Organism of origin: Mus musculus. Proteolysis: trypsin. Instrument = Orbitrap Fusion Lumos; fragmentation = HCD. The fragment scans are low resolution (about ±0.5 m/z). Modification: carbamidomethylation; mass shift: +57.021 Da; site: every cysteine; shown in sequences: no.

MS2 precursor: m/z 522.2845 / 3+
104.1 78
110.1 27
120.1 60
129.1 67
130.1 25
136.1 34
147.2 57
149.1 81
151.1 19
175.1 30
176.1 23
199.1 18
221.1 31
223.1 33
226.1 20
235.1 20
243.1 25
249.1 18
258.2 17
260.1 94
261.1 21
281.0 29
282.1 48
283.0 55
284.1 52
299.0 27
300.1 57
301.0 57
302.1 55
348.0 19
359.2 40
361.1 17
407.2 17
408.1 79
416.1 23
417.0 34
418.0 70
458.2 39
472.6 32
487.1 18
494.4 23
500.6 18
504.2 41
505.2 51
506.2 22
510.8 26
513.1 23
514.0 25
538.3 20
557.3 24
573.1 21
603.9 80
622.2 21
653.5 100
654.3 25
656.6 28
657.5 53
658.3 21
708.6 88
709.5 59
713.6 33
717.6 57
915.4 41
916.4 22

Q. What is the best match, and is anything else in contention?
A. MQVYKDDQVVVIK
Confidence: 0.99
Lower-ranked matches: none in contention

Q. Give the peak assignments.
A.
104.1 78 Imm-M
110.1 27 none
120.1 60 none
129.1 67 y1-H2O+
130.1 25 none
136.1 34 Imm-Y
147.2 57 y1+
149.1 81 none
151.1 19 none
175.1 30 none
176.1 23 none
199.1 18 none
221.1 31 none
223.1 33 none
226.1 20 none
235.1 20 none
243.1 25 y2-NH3+ or b2-NH3+
249.1 18 none
258.2 17 none
260.1 94 y2+ or b2+
261.1 21 none
281.0 29 none
282.1 48 none
283.0 55 none
284.1 52 none
299.0 27 none
300.1 57 none
301.0 57 none
302.1 55 none
348.0 19 none
359.2 40 y3+ or b3+
361.1 17 none
407.2 17 none
408.1 79 none
416.1 23 none
417.0 34 none
418.0 70 none
458.2 39 y4+ or y8++
472.6 32 none
487.1 18 none
494.4 23 none
500.6 18 none
504.2 41 none
505.2 51 b8++ or b4-NH3+
506.2 22 none
510.8 26 none
513.1 23 none
514.0 25 none
538.3 20 none
557.3 24 y5+
573.1 21 none
603.9 80 y10++ or b10++
622.2 21 none
653.5 100 y11++ or b11++
654.3 25 none
656.6 28 none
657.5 53 none
658.3 21 none
708.6 88 none
709.5 59 none
713.6 33 none
717.6 57 y12++
915.4 41 y8+
916.4 22 y8+ iso1